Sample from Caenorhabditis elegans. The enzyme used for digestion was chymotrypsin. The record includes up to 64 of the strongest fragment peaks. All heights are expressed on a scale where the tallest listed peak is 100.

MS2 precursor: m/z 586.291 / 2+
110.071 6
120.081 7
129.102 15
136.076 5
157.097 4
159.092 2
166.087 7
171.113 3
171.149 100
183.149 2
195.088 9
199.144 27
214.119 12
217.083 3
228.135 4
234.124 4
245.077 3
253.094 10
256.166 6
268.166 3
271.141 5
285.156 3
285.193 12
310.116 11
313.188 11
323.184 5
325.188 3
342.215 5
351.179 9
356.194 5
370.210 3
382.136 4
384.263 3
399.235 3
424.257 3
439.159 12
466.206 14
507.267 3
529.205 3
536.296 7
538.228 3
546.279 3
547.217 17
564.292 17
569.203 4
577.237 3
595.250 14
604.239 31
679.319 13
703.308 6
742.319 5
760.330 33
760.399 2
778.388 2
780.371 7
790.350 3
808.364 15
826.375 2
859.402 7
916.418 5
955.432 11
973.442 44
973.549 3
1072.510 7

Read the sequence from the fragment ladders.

Taking the precursor at m/z 586.291 with its charge of 2+, we get a neutral mass of 1170.567 Da.

Reading the y ions from the C-terminus, with water plus a proton (19.018) as the start:
y1 166.087: +147.069 = F
y(n) 547.217: +381.130 = a stretch of undetermined residues
y(n) 604.239: +57.022 = G
y(n) 703.308: +99.069 = V
y(n) 760.330: +57.022 = G
y(n) 859.402: +99.072 = V
y(n) 916.418: +57.016 = G
y(n) 973.442: +57.024 = G
y(n) 1072.510: +99.068 = V
Last y ion to whole peptide (MH+): 99.06 = V

b ions in order from the N-terminus, measured from a proton (1.007):
b2 199.144: +198.137 = maybe V + V
b3 256.166: +57.022 = G
b4 313.188: +57.022 = G

Combined: VVGGVGVG[gap 381.130]F. These steps give only the mass of each gap.

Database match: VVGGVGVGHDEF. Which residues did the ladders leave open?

Gap 381.130 -> HDE (381.128)
Total: 1170.567 Da calculated, 1170.567 Da from the precursor.

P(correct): 0.99
Marked peaks: 110.071 imm H, 120.081 imm F, 129.102 int VG-CO, 157.097 int VG, 166.087 y1, 171.149 a2, 195.088 int GH, 199.144 b2, 214.119 int VGG, 217.083 int DE-CO, 245.077 int DE, 253.094 int HD, 256.166 b3, 271.141 int GGVG, 285.193 a4, 310.116 int GHD, 313.188 b4, 351.179 int GVGH, 382.136 int HDE, 439.159 int GHDE, 529.205 y4-H2O, 547.217 y4, 604.239 y5, 703.308 y6, 742.319 y7-H2O, 760.330 y7, 859.402 y8, 916.418 y9, 955.432 y10-H2O, 973.442 y10, 1072.510 y11